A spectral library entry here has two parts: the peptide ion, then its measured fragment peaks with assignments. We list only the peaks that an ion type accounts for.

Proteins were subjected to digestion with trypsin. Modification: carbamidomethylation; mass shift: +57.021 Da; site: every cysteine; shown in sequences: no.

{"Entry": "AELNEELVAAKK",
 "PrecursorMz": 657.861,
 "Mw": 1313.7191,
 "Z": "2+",
 "peakList": {"275.204": [3, "y2+"], "314.165": [2, "b3+"], "346.238": [3, "y3+"], "357.173": [1, "int(ELN)"], "417.278": [6, "y4+"], "428.206": [3, "b4+"], "486.216": [1, "int(ELNE)"], "516.343": [6, "y5+"], "557.250": [2, "b5+"], "613.344": [2, "y11-H2O++"], "613.836": [3, "y11-NH3++"], "629.435": [4, "y6+"], "669.280": [1, "b6-NH3+"], "686.298": [2, "b6+"], "758.474": [9, "y7+"], "782.349": [2, "b7-NH3+"], "869.508": [1, "y8-H2O+"], "887.513": [8, "y8+"], "1001.567": [3, "y9+"], "1097.622": [2, "y10-NH3+"], "1114.646": [3, "y10+"], "1243.684": [5, "y11+"], "1314.716": [100, "parent+"]}}
Confidence in the match: 99%

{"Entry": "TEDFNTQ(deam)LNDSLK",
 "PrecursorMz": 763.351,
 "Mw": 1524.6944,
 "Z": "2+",
 "peakList": {"345.136": [90, "int(NTQ(deam))"], "462.249": [71, "y4+"], "493.186": [36, "b4+"], "576.297": [67, "y5+"], "589.220": [31, "b5-H2O+"], "607.228": [34, "b5+"], "639.809": [66, "y11-NH3++"], "672.344": [31, "y6-NH3+"], "689.385": [41, "y6+"], "754.834": [71, "parent-NH3++"], "818.439": [81, "y7+"], "837.321": [70, "b7+"], "919.473": [53, "y8+"], "1015.513": [40, "y9-H2O+"], "1033.508": [100, "y9+"]}}
Confidence in the match: 95%

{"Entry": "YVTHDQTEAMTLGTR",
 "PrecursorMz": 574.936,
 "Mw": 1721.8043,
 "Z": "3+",
 "peakList": {"333.182": [39, "y3+"], "366.695": [3, "y7-NH3++"], "446.265": [58, "y4+"], "530.295": [10, "y5-NH3+"], "547.314": [100, "y5+"], "630.262": [4, "b11-H2O++"], "639.269": [8, "b11++"], "639.775": [8, "b11++ M+1"], "678.357": [60, "y6+"], "680.314": [6, "y12++"], "731.375": [6, "y7-H2O+"], "744.325": [20, "b6+"], "749.392": [50, "y7+"], "780.375": [6, "y14++"], "827.356": [19, "b7-H2O+"], "845.375": [12, "b7+"], "861.420": [4, "y8-NH3+"], "878.441": [3, "y8+"], "956.400": [22, "b8-H2O+"], "974.417": [24, "b8+"], "1027.421": [16, "b9-H2O+"], "1045.450": [37, "b9+"], "1443.652": [11, "y13-NH3+"], "1460.678": [25, "y13+"]}}
Confidence in the match: 99%